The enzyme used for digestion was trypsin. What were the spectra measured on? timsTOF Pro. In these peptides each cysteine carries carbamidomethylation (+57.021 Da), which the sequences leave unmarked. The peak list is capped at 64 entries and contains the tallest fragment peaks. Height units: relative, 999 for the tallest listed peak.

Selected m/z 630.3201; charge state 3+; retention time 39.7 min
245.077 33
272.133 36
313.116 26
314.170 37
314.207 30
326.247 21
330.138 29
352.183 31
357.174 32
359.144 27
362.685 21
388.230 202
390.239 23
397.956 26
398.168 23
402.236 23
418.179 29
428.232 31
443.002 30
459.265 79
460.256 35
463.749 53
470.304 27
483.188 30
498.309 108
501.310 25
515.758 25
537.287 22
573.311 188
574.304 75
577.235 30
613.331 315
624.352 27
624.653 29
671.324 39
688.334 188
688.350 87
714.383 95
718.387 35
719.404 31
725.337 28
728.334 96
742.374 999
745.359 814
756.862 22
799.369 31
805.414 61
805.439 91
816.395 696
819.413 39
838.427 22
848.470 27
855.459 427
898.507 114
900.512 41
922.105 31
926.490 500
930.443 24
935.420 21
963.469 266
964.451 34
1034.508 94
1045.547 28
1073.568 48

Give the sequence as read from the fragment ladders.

Precursor m/z 630.3201 at 3+ works out to 1887.938 Da neutral mass.

y series, reading in from the C-terminus, initial value water plus a proton (19.018):
y(n) 388.230: +369.212 = an unread stretch
y(n) 459.265: +71.035 = A
y(n) 573.311: +114.046 = N
y(n) 688.334: +115.023 = D
y(n) 745.359: +57.025 = G
y(n) 816.395: +71.036 = A
y(n) 963.469: +147.074 = F
y(n) 1034.508: +71.039 = A
Difference between MH+ and the last y ion: 854.44 = an unread stretch

For the b series, read from the N-terminus and start from a proton (1.007):
b2 272.133: +271.126 = possibly D + R (order not shown)
b4 498.309: +226.176 = a mass that would fit L/I + L/I
b5 613.331: +115.022 = D
b6 742.374: +129.043 = E
b7 855.459: +113.085 = L/I
b8 926.490: +71.031 = A
b9 1073.568: +147.078 = F

Combined: [271.126][226.176]DELAFAGDNA[369.212]. These steps give only the mass of each gap. Leu and Ile weigh the same, so both are written L.

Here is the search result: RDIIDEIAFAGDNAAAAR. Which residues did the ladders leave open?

271.126 = RD (calculated 271.128)
226.176 = II (calculated 226.168)
369.212 = AAAR (calculated 369.212)
The whole peptide comes to 1887.944 Da, against 1887.938 measured.

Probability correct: 0.99
Peaks accounted for:
b(6)	742.374
y(8)	745.359
y(9)	816.395
b(8)	926.490
b(7)	855.459
b(5)	613.331
y(10)	963.469
y(4)	388.230
y(6)	573.311
y(7)	688.334
b(4)	498.309
y(8)-NH3	728.334
a(6)	714.383
y(11)	1034.508
y(5)	459.265
y(12)^2+	574.304
b(8)^2+	463.749
b(9)	1073.568
int. EIA	314.170
b(2)	272.133
int. DE	245.077
b(7)^2+	428.232
y(9)-NH3	799.369
prec-NH3^3+	624.653
b(6)-NH3	725.337
b(9)^2+	537.287
b(7)-NH3	838.427
b(6)-H2O^2+	362.685